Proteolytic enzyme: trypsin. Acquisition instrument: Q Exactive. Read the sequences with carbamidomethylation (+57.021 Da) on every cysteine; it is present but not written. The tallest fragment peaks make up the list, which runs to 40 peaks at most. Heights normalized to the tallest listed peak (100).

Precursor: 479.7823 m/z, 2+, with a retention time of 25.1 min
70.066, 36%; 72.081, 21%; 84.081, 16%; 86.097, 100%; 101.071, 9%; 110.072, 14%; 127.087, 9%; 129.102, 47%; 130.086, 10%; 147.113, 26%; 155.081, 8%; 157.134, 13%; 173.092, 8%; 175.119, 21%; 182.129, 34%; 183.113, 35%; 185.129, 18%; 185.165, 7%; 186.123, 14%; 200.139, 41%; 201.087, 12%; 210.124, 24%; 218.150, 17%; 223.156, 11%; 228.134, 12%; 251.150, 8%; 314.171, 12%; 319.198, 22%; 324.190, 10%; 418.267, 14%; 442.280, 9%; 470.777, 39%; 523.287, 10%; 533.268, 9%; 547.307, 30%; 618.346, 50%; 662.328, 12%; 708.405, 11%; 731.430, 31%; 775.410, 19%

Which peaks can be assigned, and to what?
147.113,y1 +K
218.150,y2 +A
319.198,y3 +T
418.267,y4 +V
547.307,y5 +E
618.346,y6 +A
731.430,y7 +I
228.134,b2 +QV
129.102,y1-H2O
130.086,y1-NH3
210.124,b2-H2O
324.190,b3-NH3
523.287,b5-H2O
101.071,a1
200.139,a2
470.777,parent-H2O^2
155.081,int(TA-H2O)
157.134,int(IA-CO)
173.092,int(TA)
185.129,int(IA)
201.087,int(AE)
314.171,int(IAE)
72.081,Imm-V
84.081,Imm-K-NH3
86.097,Imm-L/I

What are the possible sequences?
1. QVIAEVTAK	99%

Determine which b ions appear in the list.
b2.

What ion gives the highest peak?
m/z 86.097 corresponds to Imm-L/I, i.e. the immonium ion of leucine or isoleucine.